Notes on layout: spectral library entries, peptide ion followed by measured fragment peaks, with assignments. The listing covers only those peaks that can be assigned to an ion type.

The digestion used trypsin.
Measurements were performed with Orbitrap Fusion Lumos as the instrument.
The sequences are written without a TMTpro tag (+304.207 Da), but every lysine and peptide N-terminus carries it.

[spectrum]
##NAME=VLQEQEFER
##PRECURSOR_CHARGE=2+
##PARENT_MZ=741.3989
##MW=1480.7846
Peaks
(175.12 | 100) y1
(708.33 | 97) y5
(404.28 | 97) b1
(451.23 | 91) y3
(1078.51 | 90) y8
(517.36 | 71) b2
(645.43 | 66) b3
(376.29 | 57) a1
(965.43 | 53) y7
(1031.57 | 38) b6
(774.46 | 33) b4
(902.53 | 32) b5
(837.37 | 31) y6
(305.22 | 28) cleaved tag
(732.39 | 26) precursor-H2O(2+)
Chance of being right: 99%